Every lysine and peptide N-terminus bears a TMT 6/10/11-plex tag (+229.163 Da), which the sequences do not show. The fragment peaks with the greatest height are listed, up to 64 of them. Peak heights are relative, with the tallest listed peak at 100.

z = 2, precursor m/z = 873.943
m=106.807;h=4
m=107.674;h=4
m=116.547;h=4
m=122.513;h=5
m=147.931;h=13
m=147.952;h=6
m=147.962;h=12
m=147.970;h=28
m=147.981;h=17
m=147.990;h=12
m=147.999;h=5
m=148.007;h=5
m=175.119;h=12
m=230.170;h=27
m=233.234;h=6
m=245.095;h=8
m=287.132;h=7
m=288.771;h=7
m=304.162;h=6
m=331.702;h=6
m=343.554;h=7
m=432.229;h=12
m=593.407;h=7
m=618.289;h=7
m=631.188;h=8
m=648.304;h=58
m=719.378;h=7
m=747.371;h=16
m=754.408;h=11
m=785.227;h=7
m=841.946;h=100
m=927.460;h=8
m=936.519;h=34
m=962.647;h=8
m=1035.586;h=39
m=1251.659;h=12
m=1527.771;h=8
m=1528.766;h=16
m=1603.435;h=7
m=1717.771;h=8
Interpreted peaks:
- y1, 175.12
- y2, 304.16
- b2, 432.23
- b4, 648.30
- b5, 747.37
- y2-NH3, 287.13
- y8-CH4SO, 936.52
- y9-CH4SO, 1035.59
- y11-CH4SO, 1251.66
- b7-CH4SO, 927.46
- a5, 719.38
- parent-CH4SO^2, 841.95
- intact tag, 230.17
Candidate sequences:
1) SDTDVPM(ox)PLIEER | 90%
Monoisotopic mass: 1745.8709 Da
Explained intensity: 59%
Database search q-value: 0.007
Measured neutral mass: 1745.871 Da
Order not shown by the fragments: S1-D2, T3-D4, P6-E11

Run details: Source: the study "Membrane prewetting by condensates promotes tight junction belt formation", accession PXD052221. The sample was taken from Canis lupus familiaris. Sample details: strain: MDCK-II. Proteins were subjected to digestion with trypsin. Run on Orbitrap Fusion Lumos.